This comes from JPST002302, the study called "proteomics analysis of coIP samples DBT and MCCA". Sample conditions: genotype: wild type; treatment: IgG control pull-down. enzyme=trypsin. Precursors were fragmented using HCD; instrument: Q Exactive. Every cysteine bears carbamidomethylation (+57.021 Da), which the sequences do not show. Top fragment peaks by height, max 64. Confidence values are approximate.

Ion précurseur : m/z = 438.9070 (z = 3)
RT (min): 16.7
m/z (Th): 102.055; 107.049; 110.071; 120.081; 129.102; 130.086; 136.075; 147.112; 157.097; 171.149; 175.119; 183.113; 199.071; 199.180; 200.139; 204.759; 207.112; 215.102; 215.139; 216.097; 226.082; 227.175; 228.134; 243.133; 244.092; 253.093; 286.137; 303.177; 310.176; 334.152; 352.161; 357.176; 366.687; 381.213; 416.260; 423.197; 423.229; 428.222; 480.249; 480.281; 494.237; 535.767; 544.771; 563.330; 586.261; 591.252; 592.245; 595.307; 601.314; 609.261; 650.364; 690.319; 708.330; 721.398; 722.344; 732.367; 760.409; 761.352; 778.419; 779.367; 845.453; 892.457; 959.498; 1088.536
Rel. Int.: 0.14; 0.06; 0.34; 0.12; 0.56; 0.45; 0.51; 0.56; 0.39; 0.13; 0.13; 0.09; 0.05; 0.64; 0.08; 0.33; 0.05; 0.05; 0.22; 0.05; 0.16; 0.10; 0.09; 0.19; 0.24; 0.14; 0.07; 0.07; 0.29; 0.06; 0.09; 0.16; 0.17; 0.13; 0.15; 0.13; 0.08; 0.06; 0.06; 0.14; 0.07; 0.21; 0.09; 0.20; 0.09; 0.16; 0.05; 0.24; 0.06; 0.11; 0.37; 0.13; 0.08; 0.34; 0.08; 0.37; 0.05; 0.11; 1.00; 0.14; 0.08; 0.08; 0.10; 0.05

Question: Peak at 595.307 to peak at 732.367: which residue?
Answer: Observed difference: 137.060. Matching residue: histidine (H). Residue mass: 137.059.

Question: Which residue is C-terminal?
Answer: It is lysine (K).

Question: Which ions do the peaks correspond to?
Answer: y1+ (147.112) | y2+ (310.176) | y3+ (381.213) | y4+ (480.281) | y5+ (595.307) | y6+ (732.367) | y6++ (366.687) | y7+ (845.453) | y7++ (423.229) | y8+ (959.498) | y8++ (480.249) | y9+ (1088.536) | y9++ (544.771) | y10++ (601.314) | b2+ (227.175) | y1-H2O+ (129.102) | y1-NH3+ (130.086) | y9-H2O++ (535.767) | a2+ (199.180) | int DVA (286.137) | int HDV (352.161) | int IEN (357.176) | int HDVA (423.197) | int ENLH (494.237) | immonium E (102.055) | immonium H (110.071) | immonium Y (136.075)

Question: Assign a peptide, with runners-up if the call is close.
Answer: IIENLHDVAYK
Estimated probability: 99%
Other candidates: n/a

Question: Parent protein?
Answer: Cytochrome b-c1 complex subunit 2, mitochondrial (Uqcrc2, Q9DB77), residues 173 to 183.

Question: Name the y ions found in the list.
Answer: y1, y2, y3, y4, y5, y6, y7, y8, y9 and y10.

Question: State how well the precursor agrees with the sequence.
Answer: The calculated value is m/z 438.9066, and the resulting error is +0.9 ppm.

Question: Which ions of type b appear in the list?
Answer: b2.